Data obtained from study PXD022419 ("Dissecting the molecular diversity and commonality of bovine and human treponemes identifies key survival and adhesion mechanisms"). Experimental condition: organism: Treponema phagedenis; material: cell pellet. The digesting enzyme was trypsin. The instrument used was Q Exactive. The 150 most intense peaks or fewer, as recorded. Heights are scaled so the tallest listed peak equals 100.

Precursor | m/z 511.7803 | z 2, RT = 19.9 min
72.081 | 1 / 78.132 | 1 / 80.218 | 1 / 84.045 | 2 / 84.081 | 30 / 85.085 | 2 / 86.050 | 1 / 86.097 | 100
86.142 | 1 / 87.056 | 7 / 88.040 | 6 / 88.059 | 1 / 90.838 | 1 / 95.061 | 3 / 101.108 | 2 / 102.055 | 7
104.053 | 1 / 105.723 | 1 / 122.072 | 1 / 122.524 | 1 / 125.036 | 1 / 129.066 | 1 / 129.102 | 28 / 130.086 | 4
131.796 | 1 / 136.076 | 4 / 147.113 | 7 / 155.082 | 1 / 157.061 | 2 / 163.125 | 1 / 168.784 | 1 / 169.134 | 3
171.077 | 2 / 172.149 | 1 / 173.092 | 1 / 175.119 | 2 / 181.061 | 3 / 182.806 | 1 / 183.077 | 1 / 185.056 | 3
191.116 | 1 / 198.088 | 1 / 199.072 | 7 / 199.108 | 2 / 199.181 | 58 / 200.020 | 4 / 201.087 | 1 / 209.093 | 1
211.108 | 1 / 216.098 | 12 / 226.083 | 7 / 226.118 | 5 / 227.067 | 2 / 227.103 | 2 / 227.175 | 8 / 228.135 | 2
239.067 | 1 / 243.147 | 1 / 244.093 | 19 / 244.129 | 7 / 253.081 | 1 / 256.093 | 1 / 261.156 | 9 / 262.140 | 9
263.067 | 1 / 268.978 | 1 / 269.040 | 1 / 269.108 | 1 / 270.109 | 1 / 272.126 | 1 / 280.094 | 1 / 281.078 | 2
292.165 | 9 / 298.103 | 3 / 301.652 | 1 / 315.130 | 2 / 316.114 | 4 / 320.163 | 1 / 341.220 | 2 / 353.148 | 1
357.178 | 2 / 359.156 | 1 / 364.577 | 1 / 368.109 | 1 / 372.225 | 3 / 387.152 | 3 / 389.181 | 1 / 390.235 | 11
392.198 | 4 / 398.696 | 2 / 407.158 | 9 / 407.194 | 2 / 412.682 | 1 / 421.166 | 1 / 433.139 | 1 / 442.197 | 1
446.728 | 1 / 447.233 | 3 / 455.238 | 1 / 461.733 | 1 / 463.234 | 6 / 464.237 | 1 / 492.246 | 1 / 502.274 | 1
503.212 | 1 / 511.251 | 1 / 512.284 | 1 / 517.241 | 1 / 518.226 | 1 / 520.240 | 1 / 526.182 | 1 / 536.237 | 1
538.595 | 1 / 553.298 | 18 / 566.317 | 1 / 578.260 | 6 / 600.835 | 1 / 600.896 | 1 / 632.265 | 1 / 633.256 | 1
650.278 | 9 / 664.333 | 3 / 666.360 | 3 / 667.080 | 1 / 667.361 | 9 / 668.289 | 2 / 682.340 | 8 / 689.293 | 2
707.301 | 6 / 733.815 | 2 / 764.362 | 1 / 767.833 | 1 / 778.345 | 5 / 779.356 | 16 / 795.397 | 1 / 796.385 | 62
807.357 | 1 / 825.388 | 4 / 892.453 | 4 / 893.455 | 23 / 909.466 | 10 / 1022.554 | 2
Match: LINEYKDK
P(correct): 0.99
Molecular formula: C46H75N11O15 | Intensity explained: 65% | Observed mass: 1021.546 Da
Peak labels:
mz,ion
147.113,y1
262.140,y2
390.235,y3
553.298,y4
682.340,y5
796.385,y6
398.696,y6++
909.466,y7
455.238,y7++
227.175,b2
341.220,b3
129.102,y1-H2O
130.086,y1-NH3
244.129,y2-H2O
372.225,y3-H2O
664.333,y5-H2O
779.356,y6-NH3
446.728,y7-NH3++
199.181,a2
1022.554,precursor
228.135,internal IN
292.165,internal YK
357.178,internal INE
407.158,internal NEY
407.194,internal YKD
520.240,internal INEY
536.237,internal EYKD
84.045,immonium E-H2O
84.081,immonium K-NH3
86.097,immonium L/I
87.056,immonium N
88.040,immonium D
101.108,immonium K
102.055,immonium E
136.076,immonium Y
85.085,immonium K-NH3 iso1
88.059,immonium N iso1
Further peaks fit a co-eluting peptide: NEAEDAMNK [z=2] - b2 244.093, y2 261.156, b3 315.130, y3 392.198, y4 463.234, y5 578.260, y6 707.301, y7 778.345